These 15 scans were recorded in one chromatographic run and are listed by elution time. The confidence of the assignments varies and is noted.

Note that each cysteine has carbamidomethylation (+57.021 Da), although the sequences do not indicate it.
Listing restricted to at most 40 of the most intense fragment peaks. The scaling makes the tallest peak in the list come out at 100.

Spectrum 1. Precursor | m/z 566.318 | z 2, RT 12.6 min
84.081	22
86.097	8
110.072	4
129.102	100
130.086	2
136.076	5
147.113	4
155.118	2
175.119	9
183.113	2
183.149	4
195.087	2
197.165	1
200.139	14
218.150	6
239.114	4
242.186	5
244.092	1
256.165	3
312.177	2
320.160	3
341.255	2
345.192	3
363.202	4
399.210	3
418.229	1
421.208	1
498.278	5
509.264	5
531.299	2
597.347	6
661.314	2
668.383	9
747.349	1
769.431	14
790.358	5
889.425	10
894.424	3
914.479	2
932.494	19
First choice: AKYTAVVSHR
Probability: 99%
Mods: none
Formula: C50H82N16O14
Theoretical neutral mass: 1130.6196 Da
Annotated peaks: 175.119 y1, 312.177 y2, 399.210 y3, 498.278 y4, 597.347 y5, 668.383 y6, 769.431 y7, 932.494 y8, 200.139 b2, 363.202 b3, 914.479 y8-H2O, 183.113 b2-NH3, 345.192 b3-H2O, 84.081 imm. K-NH3, 110.072 imm. H, 136.076 imm. Y

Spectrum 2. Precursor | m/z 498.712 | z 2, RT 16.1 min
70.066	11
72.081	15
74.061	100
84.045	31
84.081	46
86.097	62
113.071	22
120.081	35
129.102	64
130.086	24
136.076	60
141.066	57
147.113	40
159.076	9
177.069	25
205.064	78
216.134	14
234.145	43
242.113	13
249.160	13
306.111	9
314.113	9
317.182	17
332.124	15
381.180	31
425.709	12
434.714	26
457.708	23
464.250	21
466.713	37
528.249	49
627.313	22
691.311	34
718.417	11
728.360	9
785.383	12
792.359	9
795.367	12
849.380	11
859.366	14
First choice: M(ox)GTYFM(ox)SK
Probability: 99%
Mods: oxidation on M1 and oxidation on M6
Formula: C43H65N9O14S2
Theoretical neutral mass: 995.4092 Da
Annotated peaks: 147.113 y1, 234.145 y2, 381.180 y3, 528.249 y4, 691.311 y5, 792.359 y6, 849.380 y7, 205.064 b2, 306.111 b3, 129.102 y1-H2O, 130.086 y1-NH3, 216.134 y2-H2O, 317.182 y3-CH4SO, 464.250 y4-CH4SO, 627.313 y5-CH4SO, 728.360 y6-CH4SO, 785.383 y7-CH4SO, 141.066 b2-CH4SO, 242.113 b3-CH4SO, 177.069 a2, 466.713 prec-CH4SO²⁺, 159.076 int(GT), 74.061 imm. T, 84.081 imm. K-NH3, 120.081 imm. F, 136.076 imm. Y

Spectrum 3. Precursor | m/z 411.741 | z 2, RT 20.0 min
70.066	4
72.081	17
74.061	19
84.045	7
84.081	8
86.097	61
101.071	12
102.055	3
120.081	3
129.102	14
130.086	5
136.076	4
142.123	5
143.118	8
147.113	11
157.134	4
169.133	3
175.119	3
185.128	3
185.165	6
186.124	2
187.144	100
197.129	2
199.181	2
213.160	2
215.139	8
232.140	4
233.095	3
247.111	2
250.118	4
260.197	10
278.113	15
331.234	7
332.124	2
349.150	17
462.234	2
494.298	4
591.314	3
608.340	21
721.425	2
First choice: TINYALK
Probability: 99%
Mods: none
Formula: C38H63N9O11
Theoretical neutral mass: 821.4647 Da
Annotated peaks: 147.113 y1, 260.197 y2, 331.234 y3, 494.298 y4, 608.340 y5, 721.425 y6, 215.139 b2, 129.102 y1-H2O, 130.086 y1-NH3, 591.314 y5-NH3, 197.129 b2-H2O, 74.061 a1, 187.144 a2, 157.134 int(AL-CO), 185.128 int(AL), 250.118 int(NY-CO), 278.113 int(NY), 349.150 int(NYA), 462.234 int(INYA), 84.081 imm. K-NH3, 86.097 imm. L/I, 136.076 imm. Y

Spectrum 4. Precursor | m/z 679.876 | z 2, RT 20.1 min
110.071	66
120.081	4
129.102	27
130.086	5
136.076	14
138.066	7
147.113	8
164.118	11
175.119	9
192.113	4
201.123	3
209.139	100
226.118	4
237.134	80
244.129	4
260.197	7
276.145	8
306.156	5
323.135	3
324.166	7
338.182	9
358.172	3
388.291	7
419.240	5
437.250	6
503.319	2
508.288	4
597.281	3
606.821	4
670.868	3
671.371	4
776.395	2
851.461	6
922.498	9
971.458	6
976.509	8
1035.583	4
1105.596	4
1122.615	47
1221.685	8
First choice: HVSIASFNDKIK
Probability: 99%
Mods: none
Formula: C61H99N17O18
Theoretical neutral mass: 1357.7354 Da
Annotated peaks: 147.113 y1, 260.197 y2, 388.291 y3, 503.319 y4, 851.461 y7, 922.498 y8, 1035.583 y9, 1122.615 y10, 1221.685 y11, 237.134 b2, 324.166 b3, 437.250 b4, 508.288 b5, 971.458 b9, 606.821 b11²⁺, 129.102 y1-H2O, 130.086 y1-NH3, 1105.596 y10-NH3, 306.156 b3-H2O, 419.240 b4-H2O, 209.139 a2, 670.868 prec-H2O²⁺, 201.123 int(SI), 244.129 int(DK), 358.172 int(NDK), 110.071 imm. H, 120.081 imm. F, 671.371 prec-H2O²⁺ M+1

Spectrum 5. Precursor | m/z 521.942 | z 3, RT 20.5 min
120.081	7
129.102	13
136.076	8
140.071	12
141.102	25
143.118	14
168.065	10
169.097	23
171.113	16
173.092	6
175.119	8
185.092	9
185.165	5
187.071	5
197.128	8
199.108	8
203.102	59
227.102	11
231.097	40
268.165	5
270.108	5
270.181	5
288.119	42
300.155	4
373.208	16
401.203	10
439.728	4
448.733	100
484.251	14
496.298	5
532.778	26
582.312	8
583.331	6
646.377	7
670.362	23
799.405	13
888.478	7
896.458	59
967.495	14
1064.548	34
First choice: TEGIVPAPESSHAIR
Probability: 99%
Mods: none
Formula: C67H110N20O23
Theoretical neutral mass: 1562.8053 Da
Annotated peaks: 175.119 y1, 496.298 y4, 583.331 y5, 670.362 y6, 799.405 y7, 896.458 y8, 448.733 y8²⁺, 967.495 y9, 484.251 y9²⁺, 1064.548 y10, 532.778 y10²⁺, 582.312 y11²⁺, 231.097 b2, 288.119 b3, 401.203 b4, 439.728 y8-H2O²⁺, 270.108 b3-H2O, 203.102 a2, 373.208 a4, 141.102 int(PA-CO), 143.118 int(GI-CO), 169.097 int(PA), 171.113 int(GI), 187.071 int(EG), 197.128 int(VP), 199.108 int(PE-CO), 227.102 int(PE), 268.165 int(VPA), 270.181 int(GIV), 300.155 int(EGI)

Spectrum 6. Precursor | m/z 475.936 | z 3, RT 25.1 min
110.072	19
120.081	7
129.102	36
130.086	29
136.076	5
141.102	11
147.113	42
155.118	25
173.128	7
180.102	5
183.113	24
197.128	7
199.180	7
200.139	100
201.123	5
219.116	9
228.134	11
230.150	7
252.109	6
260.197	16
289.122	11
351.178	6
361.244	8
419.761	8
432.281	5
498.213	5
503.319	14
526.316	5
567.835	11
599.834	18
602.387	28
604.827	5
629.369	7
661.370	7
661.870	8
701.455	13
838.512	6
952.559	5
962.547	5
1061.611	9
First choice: NIM(ox)VNHVVAATLK
Probability: 99%
Mods: oxidation on M3
Formula: C62H108N18O18S
Theoretical neutral mass: 1424.7810 Da
Annotated peaks: 147.113 y1, 260.197 y2, 361.244 y3, 432.281 y4, 503.319 y5, 602.387 y6, 701.455 y7, 838.512 y8, 419.761 y8²⁺, 952.559 y9, 526.316 y10²⁺, 599.834 y11²⁺, 228.134 b2, 129.102 y1-H2O, 130.086 y1-NH3, 567.835 y11-CH4SO²⁺, 200.139 a2, 252.109 int(NH), 351.178 int(VNH), 498.213 int(M(ox)VNH), 110.072 imm. H

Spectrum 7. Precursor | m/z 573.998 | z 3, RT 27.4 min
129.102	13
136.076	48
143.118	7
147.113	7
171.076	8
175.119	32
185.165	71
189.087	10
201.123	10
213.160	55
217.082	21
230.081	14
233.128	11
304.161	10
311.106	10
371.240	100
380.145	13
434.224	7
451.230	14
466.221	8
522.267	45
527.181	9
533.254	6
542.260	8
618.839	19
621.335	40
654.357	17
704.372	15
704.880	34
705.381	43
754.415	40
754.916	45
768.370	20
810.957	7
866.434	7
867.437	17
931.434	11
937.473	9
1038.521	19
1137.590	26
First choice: VLVTAGPTREPIDPVR
Probability: 90%
Mods: none
Formula: C76H130N22O23
Theoretical neutral mass: 1718.9679 Da
Annotated peaks: 175.119 y1, 371.240 y3, 618.839 y11²⁺, 654.357 y12²⁺, 704.880 y13²⁺, 754.415 y14²⁺, 810.957 y15²⁺, 213.160 b2, 185.165 a2, 201.123 int(VT), 705.381 y13²⁺ M+1, 754.916 y14²⁺ M+1
Likely also present: TDYM(ox)VAFER, 2+, precursor 574.26. Ions: 217.082 b2, 304.161 y2, 380.145 b3, 451.230 y3, 522.267 y4, 527.181 b4, 621.335 y5, 768.370 y6, 931.434 y7

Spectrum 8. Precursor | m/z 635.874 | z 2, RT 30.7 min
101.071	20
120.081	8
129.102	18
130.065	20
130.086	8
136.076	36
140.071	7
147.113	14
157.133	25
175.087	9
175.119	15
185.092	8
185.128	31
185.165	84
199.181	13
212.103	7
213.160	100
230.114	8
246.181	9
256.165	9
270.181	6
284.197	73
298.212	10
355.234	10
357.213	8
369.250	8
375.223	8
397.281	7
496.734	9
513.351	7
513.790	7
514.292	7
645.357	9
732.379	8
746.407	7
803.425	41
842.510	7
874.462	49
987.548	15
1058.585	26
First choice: VLALAGTGNVEVK
Probability: 99%
Mods: none
Formula: C56H99N15O18
Theoretical neutral mass: 1269.7293 Da
Annotated peaks: 147.113 y1, 246.181 y2, 375.223 y3, 645.357 y6, 746.407 y7, 803.425 y8, 874.462 y9, 987.548 y10, 1058.585 y11, 213.160 b2, 284.197 b3, 397.281 b4, 129.102 y1-H2O, 130.086 y1-NH3, 357.213 y3-H2O, 185.165 a2, 157.133 int(LA-CO), 185.128 int(LA), 212.103 int(AGT-H2O), 230.114 int(AGT), 256.165 int(ALA), 298.212 int(LAL), 369.250 int(LALA)

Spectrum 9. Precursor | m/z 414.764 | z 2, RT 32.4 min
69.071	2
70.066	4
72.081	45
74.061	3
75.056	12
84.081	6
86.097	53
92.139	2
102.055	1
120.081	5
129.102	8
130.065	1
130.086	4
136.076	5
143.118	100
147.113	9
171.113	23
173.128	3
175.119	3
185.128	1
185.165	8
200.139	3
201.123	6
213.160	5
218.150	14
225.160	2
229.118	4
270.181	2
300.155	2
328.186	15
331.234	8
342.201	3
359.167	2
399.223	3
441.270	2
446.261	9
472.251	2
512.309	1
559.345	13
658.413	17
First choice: (ac)-KVLEGLK
Probability: 30%
Alternative assignments: (ac)-KVIEGIK 30%; K(ac)VLEGLK 20%; LVGDLIAK 5%
Annotated peaks for the leading candidate: 147.113 y1, 446.261 y4, 559.345 y5, 658.413 y6, 171.113 b1, 270.181 b2, 512.309 b4, 129.102 y1-H2O, 130.086 y1-NH3, 143.118 a1, 185.165 int(VL-CO), 213.160 int(VL), 300.155 int(LEG), 342.201 int(VLE), 399.223 int(VLEG), 72.081 imm. V, 84.081 imm. K-NH3, 86.097 imm. L/I, 102.055 imm. E

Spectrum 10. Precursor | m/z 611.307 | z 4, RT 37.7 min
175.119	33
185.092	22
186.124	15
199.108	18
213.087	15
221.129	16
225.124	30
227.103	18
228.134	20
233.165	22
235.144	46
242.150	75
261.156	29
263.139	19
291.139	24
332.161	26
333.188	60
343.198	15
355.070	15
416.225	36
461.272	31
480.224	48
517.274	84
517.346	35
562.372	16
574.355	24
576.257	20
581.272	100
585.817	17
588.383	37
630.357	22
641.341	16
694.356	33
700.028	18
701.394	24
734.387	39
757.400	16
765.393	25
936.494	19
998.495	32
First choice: LQTTFIYVTHDQTEALTM(ox)GTR
Probability: 90%
Mods: oxidation on M18
Formula: C106H168N28O36S
Theoretical neutral mass: 2441.1897 Da
Annotated peaks: 175.119 y1, 333.188 y3, 480.224 y4, 581.272 y5, 291.139 y5²⁺, 694.356 y6, 765.393 y7, 242.150 b2, 343.198 b3, 416.225 y4-CH4SO, 517.274 y5-CH4SO, 630.357 y6-CH4SO, 701.394 y7-CH4SO, 225.124 b2-NH3
Likely also present: YVQHILDEVCITVNK, 3+, precursor 610.99. Ions: 261.156 y2, 263.139 b2, 461.272 y4, 574.355 y5, 641.341 b5, 734.387 y6, 998.495 b8

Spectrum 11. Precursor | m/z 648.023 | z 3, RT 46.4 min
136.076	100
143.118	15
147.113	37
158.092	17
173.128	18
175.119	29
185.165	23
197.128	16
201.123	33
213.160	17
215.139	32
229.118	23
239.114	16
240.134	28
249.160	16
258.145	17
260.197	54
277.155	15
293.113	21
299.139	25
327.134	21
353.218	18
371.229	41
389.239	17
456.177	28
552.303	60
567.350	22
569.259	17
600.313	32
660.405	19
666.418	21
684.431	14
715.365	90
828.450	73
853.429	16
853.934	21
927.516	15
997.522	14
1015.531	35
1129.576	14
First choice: EKLTLVESDVLYYELK
Probability: 99%
Mods: none
Formula: C90H144N18O29
Theoretical neutral mass: 1941.0347 Da
Annotated peaks: 147.113 y1, 260.197 y2, 389.239 y3, 552.303 y4, 715.365 y5, 828.450 y6, 927.516 y7, 1129.576 y9, 258.145 b2, 371.229 b3, 684.431 b6, 1015.531 b9, 240.134 b2-H2O, 353.218 b3-H2O, 567.350 b5-H2O, 666.418 b6-H2O, 997.522 b9-H2O, 185.165 int(LV-CO), 197.128 int(LT-H2O), 201.123 int(VE-CO), 213.160 int(LV), 215.139 int(LT), 229.118 int(VE), 249.160 int(LY-CO), 277.155 int(LY), 293.113 int(YE), 299.139 int(YY-CO), 327.134 int(YY), 456.177 int(YYE), 569.259 int(LYYE), 136.076 imm. Y

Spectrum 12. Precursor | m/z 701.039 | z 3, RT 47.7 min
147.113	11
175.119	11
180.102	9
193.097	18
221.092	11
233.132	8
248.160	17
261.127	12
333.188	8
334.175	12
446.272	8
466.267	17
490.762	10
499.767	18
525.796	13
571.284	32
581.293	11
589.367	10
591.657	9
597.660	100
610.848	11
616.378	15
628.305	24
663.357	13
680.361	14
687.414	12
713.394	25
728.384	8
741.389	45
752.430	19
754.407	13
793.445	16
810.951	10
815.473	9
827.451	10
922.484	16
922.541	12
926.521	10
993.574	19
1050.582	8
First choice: GYIM(ox)IGDVDKAGIYTSLIR
Probability: 99%
Mods: oxidation on M4
Formula: C94H153N23O29S
Theoretical neutral mass: 2100.0925 Da
Annotated peaks: 175.119 y1, 589.367 y5, 752.430 y6, 922.541 y8, 993.574 y9, 754.407 y14²⁺, 810.951 y15²⁺, 221.092 b2, 334.175 b3, 193.097 a2
Likely also present: KIEDIEVVVNGSGAAGIAVTR, 3+, precursor 700.06. Ions: 446.272 y4, 616.378 y6, 687.414 y7, 728.384 b6, 815.473 y9, 827.451 b7, 926.521 b8

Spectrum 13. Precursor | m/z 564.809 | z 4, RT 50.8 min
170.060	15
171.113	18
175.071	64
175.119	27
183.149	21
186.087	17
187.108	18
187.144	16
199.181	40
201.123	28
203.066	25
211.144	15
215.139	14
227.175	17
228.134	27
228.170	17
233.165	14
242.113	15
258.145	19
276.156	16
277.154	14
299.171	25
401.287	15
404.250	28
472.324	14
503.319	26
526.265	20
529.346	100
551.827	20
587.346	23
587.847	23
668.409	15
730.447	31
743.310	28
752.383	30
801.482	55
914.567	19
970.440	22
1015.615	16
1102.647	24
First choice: DSFGHAQLGGLASTLANIVKEK
Probability: 99%
Mods: none
Formula: C99H162N28O32
Theoretical neutral mass: 2255.1910 Da
Annotated peaks: 276.156 y2, 404.250 y3, 503.319 y4, 730.447 y6, 801.482 y7, 914.567 y8, 1015.615 y9, 1102.647 y10, 551.827 y10²⁺, 587.346 y11²⁺, 203.066 b2, 743.310 b7, 970.440 b10, 258.145 y2-H2O, 175.071 a2, 171.113 int(LG), 186.087 int(AN), 187.144 int(TL-CO), 215.139 int(TL), 228.134 int(NI), 228.170 int(VK), 299.171 int(QLG), 587.847 y11²⁺ M+1

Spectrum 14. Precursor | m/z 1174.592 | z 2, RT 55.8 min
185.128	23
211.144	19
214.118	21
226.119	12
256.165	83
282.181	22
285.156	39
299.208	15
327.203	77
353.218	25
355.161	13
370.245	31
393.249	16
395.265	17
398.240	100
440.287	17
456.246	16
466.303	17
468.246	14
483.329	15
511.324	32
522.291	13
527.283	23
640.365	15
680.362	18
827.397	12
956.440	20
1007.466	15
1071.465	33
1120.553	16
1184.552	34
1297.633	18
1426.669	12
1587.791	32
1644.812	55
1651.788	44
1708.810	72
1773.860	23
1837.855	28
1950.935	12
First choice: AALAALEGPQEIIDEM(ox)SAEFVK
Probability: 99%
Mods: oxidation on M16
Formula: C103H166N24O36S
Theoretical neutral mass: 2347.1617 Da
Annotated peaks: 393.249 y3, 522.291 y4, 680.362 y6, 827.397 y7, 956.440 y8, 1071.465 y9, 1184.552 y10, 1297.633 y11, 1426.669 y12, 1651.788 y14, 1708.810 y15, 1837.855 y16, 1950.935 y17, 256.165 b3, 327.203 b4, 398.240 b5, 511.324 b6, 640.365 b7, 1007.466 y9-CH4SO, 1120.553 y10-CH4SO, 1587.791 y14-CH4SO, 1644.812 y15-CH4SO, 1773.860 y16-CH4SO, 299.208 a4, 370.245 a5, 483.329 a6, 185.128 int(AL), 226.119 int(PQ), 355.161 int(PQE), 468.246 int(PQEI)

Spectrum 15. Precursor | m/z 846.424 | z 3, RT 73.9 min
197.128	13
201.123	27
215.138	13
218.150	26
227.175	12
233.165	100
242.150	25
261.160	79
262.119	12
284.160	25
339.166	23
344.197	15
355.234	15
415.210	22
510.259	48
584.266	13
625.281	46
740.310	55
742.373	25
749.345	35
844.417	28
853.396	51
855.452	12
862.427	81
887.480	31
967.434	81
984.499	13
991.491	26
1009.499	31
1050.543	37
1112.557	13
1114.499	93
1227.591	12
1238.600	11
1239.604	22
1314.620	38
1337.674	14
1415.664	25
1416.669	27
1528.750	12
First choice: IFTDSGQIFITSIFNLDDYEAK
Probability: 99%
Mods: none
Formula: C117H173N25O38
Theoretical neutral mass: 2536.2373 Da
Annotated peaks: 218.150 y2, 510.259 y4, 625.281 y5, 740.310 y6, 853.396 y7, 967.434 y8, 1114.499 y9, 1227.591 y10, 1314.620 y11, 1415.664 y12, 1528.750 y13, 261.160 b2, 749.345 b7, 862.427 b8, 1009.499 b9, 201.123 y2-NH3, 344.197 b3-H2O, 844.417 b8-H2O, 991.491 b9-H2O, 233.165 a2, 197.128 int(IT-H2O), 215.138 int(IT), 242.150 int(QI), 262.119 int(FN), 1416.669 y12 M+1

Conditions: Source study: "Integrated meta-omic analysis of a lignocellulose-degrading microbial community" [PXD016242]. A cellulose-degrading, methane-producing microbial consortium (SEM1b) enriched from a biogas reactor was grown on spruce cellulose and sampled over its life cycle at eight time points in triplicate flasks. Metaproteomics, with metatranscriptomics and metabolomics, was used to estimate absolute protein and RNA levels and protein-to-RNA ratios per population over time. Experimental condition: organism: SEM1b microbial consortium (Ruminiclostridium thermocellum, Coprothermobacter proteolyticus, Methanothermobacter thermautotrophicus and others); material: cells from culture; medium: spruce cellulose medium; time: 23 h. Enzyme used for proteolysis: trypsin. Fragment spectra were generated by HCD and measured on Q Exactive.